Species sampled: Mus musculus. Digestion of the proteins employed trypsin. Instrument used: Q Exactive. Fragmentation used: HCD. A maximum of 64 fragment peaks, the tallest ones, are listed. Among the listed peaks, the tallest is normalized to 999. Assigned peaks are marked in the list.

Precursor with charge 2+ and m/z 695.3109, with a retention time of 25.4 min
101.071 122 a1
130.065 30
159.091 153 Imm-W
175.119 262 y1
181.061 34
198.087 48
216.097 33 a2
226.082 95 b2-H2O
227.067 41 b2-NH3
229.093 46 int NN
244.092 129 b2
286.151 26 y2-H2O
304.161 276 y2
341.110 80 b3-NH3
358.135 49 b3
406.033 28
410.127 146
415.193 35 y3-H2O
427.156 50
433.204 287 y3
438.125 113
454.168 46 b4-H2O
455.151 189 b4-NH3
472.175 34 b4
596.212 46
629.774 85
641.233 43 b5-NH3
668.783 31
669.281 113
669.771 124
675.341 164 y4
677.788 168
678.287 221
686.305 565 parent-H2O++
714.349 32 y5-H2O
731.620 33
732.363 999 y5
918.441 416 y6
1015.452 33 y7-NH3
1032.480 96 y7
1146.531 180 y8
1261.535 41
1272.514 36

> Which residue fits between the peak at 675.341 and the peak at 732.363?
The interval measures 57.022 and matches glycine (G), residue mass 57.021.

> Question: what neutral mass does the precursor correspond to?
Result 1388.607 Da; calc: (m/z − 1.00728) × 2.

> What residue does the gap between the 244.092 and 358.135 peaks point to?
Taking the difference yields 114.043, in agreement with asparagine (N), residue mass 114.043.

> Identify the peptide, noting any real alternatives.
1. QDNNWGK(+114.04)EER (near certain)

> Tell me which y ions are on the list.
y1, y2, y3, y4, y5, y6, y7 and y8.